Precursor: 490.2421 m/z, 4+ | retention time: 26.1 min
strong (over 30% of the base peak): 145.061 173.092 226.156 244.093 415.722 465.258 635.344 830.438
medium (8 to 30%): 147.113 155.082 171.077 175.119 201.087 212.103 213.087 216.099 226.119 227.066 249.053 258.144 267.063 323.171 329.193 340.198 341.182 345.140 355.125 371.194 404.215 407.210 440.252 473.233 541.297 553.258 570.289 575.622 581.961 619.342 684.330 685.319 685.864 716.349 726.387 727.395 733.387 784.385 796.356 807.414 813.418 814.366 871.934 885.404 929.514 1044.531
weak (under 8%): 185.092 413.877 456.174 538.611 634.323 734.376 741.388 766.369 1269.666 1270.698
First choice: SGAEDQTPKDVPNKSGAEK - 99%
PTMs: none; Formula: C80H132N24O33; Calculated mass: 1956.9389 Da; Backbone bonds with an ion: 12 of 18; Organism: Homo sapiens; Neutral mass: 1956.939 Da; Stretches of unproven order: S1-G2, D5-Q6, P8-K9, K14-S15, G16-E18
Explained peaks: y1 = 147.113, y4 = 404.215, y6 = 619.342, y7 = 733.387, y8 = 830.438, y8++ = 415.722, y9 = 929.514, y9++ = 465.258, y10 = 1044.531, y12++ = 635.344, y13++ = 685.864, y15++ = 807.414, y15+++ = 538.611, y16++ = 871.934, b2 = 145.061, b3 = 216.099, b4 = 345.140, y2-H2O = 258.144, y5-H2O = 473.233, y8-NH3 = 813.418, y8-NH3++ = 407.210, y14-NH3++ = 741.388, internal AE-CO = 173.092, internal AE = 201.087, internal PN = 212.103, internal PK = 226.156, internal DQ = 244.093, internal PNK = 340.198, internal PKD = 341.182, internal PKDV = 440.252

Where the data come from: The sample was taken from Homo sapiens. Conditions of this sample: material: colon mucosa biopsy; clinical group: rheumatoid arthritis, gastrointestinal healthy; method: label-free LC-MS/MS, Q Exactive Plus, positive DDA. Proteolytic enzyme: trypsin. Peptides were fragmented with HCD.